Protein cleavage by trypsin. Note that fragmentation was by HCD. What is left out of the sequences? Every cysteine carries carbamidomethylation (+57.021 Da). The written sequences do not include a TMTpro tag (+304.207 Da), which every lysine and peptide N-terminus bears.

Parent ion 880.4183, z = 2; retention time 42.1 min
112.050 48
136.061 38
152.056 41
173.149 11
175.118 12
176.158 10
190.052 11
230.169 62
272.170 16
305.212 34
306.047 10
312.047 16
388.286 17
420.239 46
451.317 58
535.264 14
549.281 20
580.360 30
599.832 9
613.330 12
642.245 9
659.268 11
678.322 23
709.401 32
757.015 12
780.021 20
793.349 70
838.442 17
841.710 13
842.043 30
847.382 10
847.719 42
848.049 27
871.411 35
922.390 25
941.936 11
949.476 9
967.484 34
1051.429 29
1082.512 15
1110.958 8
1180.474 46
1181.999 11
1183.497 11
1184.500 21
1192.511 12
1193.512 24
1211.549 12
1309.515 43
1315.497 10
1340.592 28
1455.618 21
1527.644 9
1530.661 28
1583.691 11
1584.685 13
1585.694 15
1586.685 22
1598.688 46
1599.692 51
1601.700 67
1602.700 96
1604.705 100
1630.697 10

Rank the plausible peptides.
DDEEEEEEK
Match probability: 0.99
Alternatives: none

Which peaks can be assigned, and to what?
{"b4": 793.349, "y1": 451.317, "b1": 420.239, "b7": 1180.474, "b8": 1309.515, "precursor-H2O(2+)": 871.411, "tag ion": 305.212, "y5": 967.484, "y3": 709.401, "y2": 580.360, "b6": 1051.429, "y8": 1340.592, "b5": 922.390, "y4": 838.442, "b2": 535.264, "y5-H2O": 949.476}